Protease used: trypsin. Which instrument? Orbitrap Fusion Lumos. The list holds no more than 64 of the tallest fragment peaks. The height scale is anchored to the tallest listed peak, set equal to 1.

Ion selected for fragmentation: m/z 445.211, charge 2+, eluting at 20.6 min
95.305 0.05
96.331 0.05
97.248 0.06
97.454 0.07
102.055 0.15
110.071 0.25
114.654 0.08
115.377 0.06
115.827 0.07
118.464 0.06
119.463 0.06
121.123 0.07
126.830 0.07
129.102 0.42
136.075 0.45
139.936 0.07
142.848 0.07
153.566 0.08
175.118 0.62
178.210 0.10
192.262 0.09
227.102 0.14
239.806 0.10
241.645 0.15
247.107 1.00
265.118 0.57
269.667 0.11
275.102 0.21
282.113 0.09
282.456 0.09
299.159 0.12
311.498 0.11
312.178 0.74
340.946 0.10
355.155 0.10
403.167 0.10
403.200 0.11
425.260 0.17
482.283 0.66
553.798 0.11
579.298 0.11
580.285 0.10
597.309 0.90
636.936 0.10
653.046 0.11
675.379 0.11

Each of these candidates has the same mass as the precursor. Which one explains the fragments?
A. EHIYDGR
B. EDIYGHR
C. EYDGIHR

Choice C, EYDGIHR.

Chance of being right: 0.99
Fragment annotation: a1 102.055; H immonium 110.071; Y immonium 136.075; y1 175.118; y4 2+ 241.645; a2 265.118; b2-H2O 275.102; y5 2+ 299.159; y2 312.178; y3 425.260; y4 482.283; y5-H2O 579.298; y5-NH3 580.285; y5 597.309